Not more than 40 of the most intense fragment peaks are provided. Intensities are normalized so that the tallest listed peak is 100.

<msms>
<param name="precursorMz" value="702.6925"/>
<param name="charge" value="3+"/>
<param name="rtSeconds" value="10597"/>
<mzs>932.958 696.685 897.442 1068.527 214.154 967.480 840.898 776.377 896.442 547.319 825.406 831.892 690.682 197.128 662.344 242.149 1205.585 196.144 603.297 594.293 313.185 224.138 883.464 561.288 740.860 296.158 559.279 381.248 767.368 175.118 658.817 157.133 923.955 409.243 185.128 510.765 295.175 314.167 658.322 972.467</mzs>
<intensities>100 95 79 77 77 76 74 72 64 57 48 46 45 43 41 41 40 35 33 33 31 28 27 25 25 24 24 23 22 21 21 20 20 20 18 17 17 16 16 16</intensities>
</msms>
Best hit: QLALEAFQHTAAYDTAISR
Assignment confidence: 99%
Not ruled out: none
Modifications: none | Theoretical neutral mass: 2105.0542 Da | Mass error: +0.7 ppm | Bond coverage: 13 of 18 | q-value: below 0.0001 | Precursor neutral mass: 2105.056 Da | Stretches of unproven order: Q1-L2, F7-Q8, T15-S18
Identified fragments:
- 157.133: internal LA-28
- 175.118: y1
- 185.128: internal LA
- 214.154: a2
- 224.138: b2-18
- 242.149: b2
- 295.175: b3-18
- 296.158: b3-17
- 313.185: b3
- 314.167: internal ALE
- 409.243: b4-17
- 510.765: b9-18^2
- 547.319: y5
- 561.288: b10-18^2
- 594.293: y11-18^2
- 603.297: y11^2
- 658.322: y12-18^2
- 658.817: y12-17^2
- 662.344: y6
- 696.685: precursor-18^3
- 740.860: y13^2
- 767.368: y14-18^2
- 776.377: y14^2
- 825.406: y7
- 831.892: y15-18^2
- 840.898: y15^2
- 883.464: b8-18
- 896.442: y8
- 897.442: y16^2
- 923.955: y17-18^2
- 932.958: y17^2
- 967.480: y9
- 1068.527: y10
- 1205.585: y11

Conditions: Sample details: organism: Synechococcus; treatment: cyanophage infection. Proteins were digested with trypsin. Recorded with HCD fragmentation (instrument: Q Exactive).